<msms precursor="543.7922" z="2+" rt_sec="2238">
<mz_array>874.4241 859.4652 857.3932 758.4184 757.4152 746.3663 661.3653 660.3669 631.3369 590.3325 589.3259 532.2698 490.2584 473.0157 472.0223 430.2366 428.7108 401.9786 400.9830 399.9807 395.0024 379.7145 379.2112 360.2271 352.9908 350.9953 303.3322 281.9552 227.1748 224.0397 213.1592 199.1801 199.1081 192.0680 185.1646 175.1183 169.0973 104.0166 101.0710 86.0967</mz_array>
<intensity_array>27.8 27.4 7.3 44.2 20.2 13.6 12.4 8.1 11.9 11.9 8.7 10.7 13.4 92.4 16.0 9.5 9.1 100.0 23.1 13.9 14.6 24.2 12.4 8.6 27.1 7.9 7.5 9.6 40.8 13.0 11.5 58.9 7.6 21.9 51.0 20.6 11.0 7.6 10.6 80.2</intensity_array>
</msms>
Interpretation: VIQDVLEDR
Confidence: secure
Mods: none
Elemental formula: C46H79N13O17
Calculated monoisotopic mass: 1085.5717 Da
Share of listed intensity explained: 27%
Cleavages seen: 5 of 8
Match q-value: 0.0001
Protein's organism: Mus musculus
Neutral mass: 1085.570 Da
Marked peaks: Imm-L/I at 86.0967 | a2+ at 185.1646 | y7+ at 874.4241 | y1+ at 175.1183 | y6+ at 746.3663 | y5+ at 631.3369 | b2+ at 213.1592 | y4+ at 532.2698 | Imm-Q at 101.0710 | y7-H2O++ at 428.7108 | y7-NH3+ at 857.3932
Apparently also in the isolation window: LITPAVVSER, charge 2, m/z 542.82; its peaks: b2+ at 227.1748 | y4+ at 490.2584 | y5+ at 589.3259 | y6+ at 660.3669 | y7+ at 757.4152

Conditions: This one is from Mus musculus. Sample conditions: strain: NIH-3T3; material: fibroblast cells; treatment: retroviral transduction of ARHGAP36-LAP; time: 24 hours after transduction; medium: DMEM with 10% calf serum; extract: LAP tandem affinity purification (anti-GFP and S-protein beads), on-bead digest. Digest: trypsin.